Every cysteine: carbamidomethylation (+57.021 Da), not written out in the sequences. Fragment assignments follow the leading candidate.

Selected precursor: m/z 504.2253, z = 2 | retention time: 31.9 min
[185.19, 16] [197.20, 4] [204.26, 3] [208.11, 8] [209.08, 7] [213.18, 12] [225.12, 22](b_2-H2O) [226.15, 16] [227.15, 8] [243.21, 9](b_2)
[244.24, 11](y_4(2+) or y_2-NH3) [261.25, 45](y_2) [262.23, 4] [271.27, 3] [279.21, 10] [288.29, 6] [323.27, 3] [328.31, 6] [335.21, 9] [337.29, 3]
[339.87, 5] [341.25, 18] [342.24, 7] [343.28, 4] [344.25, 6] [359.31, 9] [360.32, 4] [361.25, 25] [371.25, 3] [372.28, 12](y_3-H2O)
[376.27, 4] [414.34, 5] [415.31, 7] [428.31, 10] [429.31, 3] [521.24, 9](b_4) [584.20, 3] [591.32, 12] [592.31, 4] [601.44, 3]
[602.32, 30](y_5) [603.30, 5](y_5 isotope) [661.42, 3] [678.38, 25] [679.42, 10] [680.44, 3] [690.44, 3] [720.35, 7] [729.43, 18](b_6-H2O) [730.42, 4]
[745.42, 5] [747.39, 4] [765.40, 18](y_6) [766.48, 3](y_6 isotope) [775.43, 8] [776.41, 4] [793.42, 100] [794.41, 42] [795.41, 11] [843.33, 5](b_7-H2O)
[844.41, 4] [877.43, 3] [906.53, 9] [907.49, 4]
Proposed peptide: QNYDPENK 95%
Modified residues: none
Theoretical neutral mass: 1006.4356 Da
Precursor mass error: +0.5 ppm
Matched intensity: 27%
Protein match: Uncharacterized protein (B9G79_11670, A0A1Z3N9Q2)
Position in protein: 113-120
Precursor neutral mass: 1006.436 Da
Order not fixed by the main ion series: Q1-N2, P5-E6, N7-K8

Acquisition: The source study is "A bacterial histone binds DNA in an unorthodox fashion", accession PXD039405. The sample: organism: Bdellovibrio bacteriovorus; material: cells; extract: sucrose gradient top fraction (soluble cytosolic proteins); method: LTQ Orbitrap Velos, CID, 120 min stepped gradient. Enzyme: trypsin. The technique used to fragment the peptides was CID. The fragment scans are low resolution (about ±0.5 m/z).